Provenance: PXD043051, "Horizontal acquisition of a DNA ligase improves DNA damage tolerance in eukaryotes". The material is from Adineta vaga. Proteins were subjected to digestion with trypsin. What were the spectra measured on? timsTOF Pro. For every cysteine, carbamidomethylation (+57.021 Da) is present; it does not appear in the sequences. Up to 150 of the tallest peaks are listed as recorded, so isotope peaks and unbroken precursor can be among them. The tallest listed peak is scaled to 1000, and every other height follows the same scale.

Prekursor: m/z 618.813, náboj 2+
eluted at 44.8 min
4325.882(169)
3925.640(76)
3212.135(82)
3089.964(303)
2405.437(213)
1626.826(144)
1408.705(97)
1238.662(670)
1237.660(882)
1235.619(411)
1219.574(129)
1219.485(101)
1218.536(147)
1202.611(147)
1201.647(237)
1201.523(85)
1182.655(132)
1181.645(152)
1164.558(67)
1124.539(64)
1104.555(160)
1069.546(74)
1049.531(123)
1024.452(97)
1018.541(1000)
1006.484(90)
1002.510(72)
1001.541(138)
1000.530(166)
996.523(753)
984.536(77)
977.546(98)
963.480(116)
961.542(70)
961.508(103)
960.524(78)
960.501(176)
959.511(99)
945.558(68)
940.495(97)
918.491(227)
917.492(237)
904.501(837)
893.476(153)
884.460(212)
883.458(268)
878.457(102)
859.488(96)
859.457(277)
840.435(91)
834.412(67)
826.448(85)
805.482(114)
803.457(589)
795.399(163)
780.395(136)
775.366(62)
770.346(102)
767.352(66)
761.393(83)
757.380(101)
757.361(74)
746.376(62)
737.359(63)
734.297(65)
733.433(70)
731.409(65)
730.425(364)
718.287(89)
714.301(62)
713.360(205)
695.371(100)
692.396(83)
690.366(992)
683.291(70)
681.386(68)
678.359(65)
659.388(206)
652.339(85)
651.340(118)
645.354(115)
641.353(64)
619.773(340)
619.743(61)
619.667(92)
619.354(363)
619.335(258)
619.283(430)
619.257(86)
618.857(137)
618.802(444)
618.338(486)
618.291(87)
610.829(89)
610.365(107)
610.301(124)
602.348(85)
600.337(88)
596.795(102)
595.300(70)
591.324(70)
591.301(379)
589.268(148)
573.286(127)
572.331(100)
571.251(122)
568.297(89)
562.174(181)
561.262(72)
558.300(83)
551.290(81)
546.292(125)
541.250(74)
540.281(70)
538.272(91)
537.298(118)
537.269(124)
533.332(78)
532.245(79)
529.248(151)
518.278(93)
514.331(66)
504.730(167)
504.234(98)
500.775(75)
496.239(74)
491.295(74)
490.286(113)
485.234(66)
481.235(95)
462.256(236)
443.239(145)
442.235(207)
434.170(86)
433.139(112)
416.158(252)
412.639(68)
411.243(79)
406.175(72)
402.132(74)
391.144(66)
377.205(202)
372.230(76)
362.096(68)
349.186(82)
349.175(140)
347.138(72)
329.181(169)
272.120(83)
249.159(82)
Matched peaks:
| m/z | ion |
|---|---|
| 349.175 | y3+ |
| 462.256 | y4+ |
| 591.301 | y5+ |
| 690.366 | y6+ |
| 803.457 | y7+ |
| 904.501 | y8+ |
| 1018.541 | y9+ |
| 434.170 | b4+ |
| 775.366 | b7+ |
| 573.286 | y5-H2O+ |
| 1000.530 | y9-H2O+ |
| 500.775 | y9-H2O++ |
| 416.158 | b4-H2O+ |
| 529.248 | b5-H2O+ |
| 757.361 | b7-H2O+ |
| 406.175 | a4+ |
| 610.301 | precursor-NH3++ |
| 329.181 | NTL internal |
| 347.138 | MNT internal |
| 1001.541 | y9-H2O+ isotope |
Best match: SMNTLVELSDK
ID confidence: firm
Chemical formula: C51H89N13O20S | Calculated monoisotopic mass: 1235.6068 Da | Bond coverage: 7 of 10 | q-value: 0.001 | Measured neutral mass: 1235.611 Da | Residues the ladder does not order: S1-M2, S9-K11